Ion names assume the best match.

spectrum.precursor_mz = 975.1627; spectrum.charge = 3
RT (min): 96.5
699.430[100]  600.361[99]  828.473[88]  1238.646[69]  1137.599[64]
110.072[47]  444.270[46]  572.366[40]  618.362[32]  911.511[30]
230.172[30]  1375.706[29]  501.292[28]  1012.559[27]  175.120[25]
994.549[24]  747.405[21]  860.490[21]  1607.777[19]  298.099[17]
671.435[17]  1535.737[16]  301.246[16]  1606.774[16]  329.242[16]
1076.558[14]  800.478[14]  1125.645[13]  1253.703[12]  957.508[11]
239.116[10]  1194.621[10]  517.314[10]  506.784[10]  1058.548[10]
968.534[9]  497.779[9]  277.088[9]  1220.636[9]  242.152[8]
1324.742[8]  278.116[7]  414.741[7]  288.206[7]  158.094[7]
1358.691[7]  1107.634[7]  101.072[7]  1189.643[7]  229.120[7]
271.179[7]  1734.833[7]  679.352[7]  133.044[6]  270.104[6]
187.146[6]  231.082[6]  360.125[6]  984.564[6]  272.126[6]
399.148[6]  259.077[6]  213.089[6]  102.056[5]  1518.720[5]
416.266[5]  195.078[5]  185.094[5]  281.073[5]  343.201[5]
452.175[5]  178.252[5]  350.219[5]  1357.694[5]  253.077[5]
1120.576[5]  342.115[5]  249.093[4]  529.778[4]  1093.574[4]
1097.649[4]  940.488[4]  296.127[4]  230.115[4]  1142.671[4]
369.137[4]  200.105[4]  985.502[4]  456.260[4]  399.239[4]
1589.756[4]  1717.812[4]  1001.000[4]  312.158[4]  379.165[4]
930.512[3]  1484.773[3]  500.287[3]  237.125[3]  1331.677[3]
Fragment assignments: 175.120 y1 | 288.206 y2 | 416.266 y3 | 517.314 y4 | 618.362 y5 | 747.405 y6 | 860.490 y7 | 1137.599 y9 | 1238.646 y10 | 1375.706 y11 | 1535.737 y12 | 1606.774 y13 | 1734.833 y14 | 329.242 b1 | 444.270 b2 | 501.292 b3 | 600.361 b4 | 699.430 b5 | 828.473 b6 | 1076.558 b8 | 1189.643 b9 | 158.094 y1-NH3 | 271.179 y2-NH3 | 399.239 y3-NH3 | 500.287 y4-NH3 | 1120.576 y9-NH3 | 1220.636 y10-H2O | 1357.694 y11-H2O | 1358.691 y11-NH3 | 679.352 y11-H2O++ | 1518.720 y12-NH3 | 1589.756 y13-NH3 | 1717.812 y14-NH3 | 911.511 b7-CH4SO | 957.508 b7-H2O | 1012.559 b8-CH4SO | 1058.548 b8-H2O | 1125.645 b9-CH4SO | 1253.703 b10-CH4SO | 1324.742 b11-CH4SO | 1484.773 b12-CH4SO | 301.246 a1 | 572.366 a4 | 671.435 a5 | 800.478 a6 | 200.105 int QA | 229.120 int VE | 230.115 int TQ | 231.082 int M(ox)T-H2O | 239.116 int HT | 242.152 int LQ | 249.093 int M(ox)T | 259.077 int EM(ox)-H2O | 270.104 int C(cam)H-CO | 272.126 int DGV | 277.088 int EM(ox) | 278.116 int YN | 298.099 int C(cam)H | 343.201 int TLQ | 369.137 int AC(cam)H | 379.165 int TYN | 399.148 int C(cam)HT | 101.072 imm(Q) | 102.056 imm(E) | 110.072 imm(H) | 133.044 imm(C(cam)) | 230.172 whole tag | 1607.777 y13 isotope
Proposed peptides: {"(tmt)-VDGVVEM(ox)TLQAC(cam)HTYNLETTQIR": "fairly confident"}
Modifications: a TMT 6/10/11-plex tag on the N-terminus, oxidation on M7 and carbamidomethylation on C12; Formula: C121[13C]4H204N33[15N]O42S2; Calculated monoisotopic mass: 2922.4418 Da; Precursor mass error: +8.4 ppm; Cleavages seen: 20 of 22; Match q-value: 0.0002; From protein: 2-hydroxyglutaryl-CoA dehydratase D-component (Dhaf_3912, B8FSD9); Protein positions: 325-347; Order not shown by the fragments: M7-T8, Y15-N16

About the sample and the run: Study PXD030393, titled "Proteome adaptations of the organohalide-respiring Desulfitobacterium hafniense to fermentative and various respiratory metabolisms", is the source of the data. The sample comes from Desulfitobacterium hafniense DCB-2. The sample: strain: DCB-2; material: cells; extract: OFF-Gel peptide fraction; fraction: 02. Digest: trypsin. MS2 spectra: HCD, acquired on Orbitrap Fusion Lumos.